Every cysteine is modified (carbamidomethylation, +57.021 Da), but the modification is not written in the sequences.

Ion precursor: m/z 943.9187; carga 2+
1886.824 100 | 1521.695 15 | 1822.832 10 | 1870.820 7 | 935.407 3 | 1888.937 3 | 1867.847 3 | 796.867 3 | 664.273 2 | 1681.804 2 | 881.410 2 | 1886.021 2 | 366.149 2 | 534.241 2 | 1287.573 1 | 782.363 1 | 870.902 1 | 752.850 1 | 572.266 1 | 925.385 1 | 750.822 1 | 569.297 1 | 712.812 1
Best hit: M[Oxidation]FAPHNDYITFACQR (fairly high)
Modified residues: oxidation on M1 | Molecular formula: C83H119N23O24S2 | Precursor error: -0.6 ppm | Bond coverage: 6 of 14 | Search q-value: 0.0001 | Neutral mass: 1885.823 Da | Order taken from the database: M1-F2, P4-H5, N6-I9, T10-F11, C13-R15
Labelled peaks: 366.149 is b3 | 534.241 is y4 | 712.812 is b12++ | 752.850 is y12-NH3++ | 782.363 is y6 | 796.867 is y13++ | 935.407 is parent-NH3++ | 1287.573 is y10 | 1521.695 is y12 | 1886.824 is parent

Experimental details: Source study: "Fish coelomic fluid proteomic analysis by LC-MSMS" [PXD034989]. Enzymatic digestion was performed using trypsin. Acquisition was done on timsTOF Pro.